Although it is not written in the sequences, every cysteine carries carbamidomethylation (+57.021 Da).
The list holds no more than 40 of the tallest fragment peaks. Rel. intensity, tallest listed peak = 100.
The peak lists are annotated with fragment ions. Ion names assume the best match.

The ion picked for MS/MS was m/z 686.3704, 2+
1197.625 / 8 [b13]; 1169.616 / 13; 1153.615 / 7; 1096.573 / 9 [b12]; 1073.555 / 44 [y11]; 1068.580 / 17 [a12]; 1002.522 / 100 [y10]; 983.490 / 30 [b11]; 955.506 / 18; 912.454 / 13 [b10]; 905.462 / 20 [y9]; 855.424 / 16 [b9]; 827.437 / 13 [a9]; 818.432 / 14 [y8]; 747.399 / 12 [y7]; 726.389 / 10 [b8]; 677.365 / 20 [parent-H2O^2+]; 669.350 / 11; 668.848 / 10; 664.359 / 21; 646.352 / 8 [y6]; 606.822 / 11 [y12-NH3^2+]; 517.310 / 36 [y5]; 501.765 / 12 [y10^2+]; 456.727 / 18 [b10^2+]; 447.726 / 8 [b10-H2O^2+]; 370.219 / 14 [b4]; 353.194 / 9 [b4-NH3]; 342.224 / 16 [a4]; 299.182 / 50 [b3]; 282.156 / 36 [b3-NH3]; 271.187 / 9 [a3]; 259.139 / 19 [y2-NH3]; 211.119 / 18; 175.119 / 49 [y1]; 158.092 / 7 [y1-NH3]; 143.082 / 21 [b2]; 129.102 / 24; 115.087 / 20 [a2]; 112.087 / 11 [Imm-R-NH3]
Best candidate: AARAPSATEGALTR
Probability: 99%
Molecular formula: C56H98N20O20
Monoisotopic mass: 1370.7266 Da
Cleavages seen: 12 of 13

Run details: The sample: run type: standard. Dissociation method: HCD. No biological sample was used; the peptides were synthesised.